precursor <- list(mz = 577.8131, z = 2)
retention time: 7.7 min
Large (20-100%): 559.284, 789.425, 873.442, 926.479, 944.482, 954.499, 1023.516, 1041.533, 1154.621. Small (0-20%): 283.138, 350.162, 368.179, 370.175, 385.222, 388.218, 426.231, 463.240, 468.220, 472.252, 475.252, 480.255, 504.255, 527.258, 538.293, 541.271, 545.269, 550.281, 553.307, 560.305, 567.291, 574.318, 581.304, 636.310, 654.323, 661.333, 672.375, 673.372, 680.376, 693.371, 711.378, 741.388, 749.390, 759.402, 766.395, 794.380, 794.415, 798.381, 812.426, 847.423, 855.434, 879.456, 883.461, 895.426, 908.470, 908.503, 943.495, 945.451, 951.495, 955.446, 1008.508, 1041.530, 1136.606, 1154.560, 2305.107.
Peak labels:
internal PAN: 283.138
internal PANS: 370.175
y3: 385.222
y4: 472.252
y5-18: 541.271
y5: 559.284
y7-18: 741.388
y7: 759.402
y8-18: 855.434
y8: 873.442
y9: 944.482
b10: 1008.508
y10-18: 1023.516
y10: 1041.533
precursor: 1154.621
Candidates, best first: {"IPANSISSHTK": "99%"}
Molecular formula: C49H83N15O17; Monoisotopic mass: 1153.6091 Da; Precursor mass error: +2.2 ppm; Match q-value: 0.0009; Precursor neutral mass: 1153.612 Da; Residues the ladder does not order: S5-I6, H9-T10

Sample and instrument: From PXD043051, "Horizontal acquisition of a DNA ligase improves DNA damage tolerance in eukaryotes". The specimen is from Adineta vaga. Conditions of this sample: material: whole animal soluble protein extract. Proteins were proteolysed with trypsin. Acquisition was done on timsTOF Pro.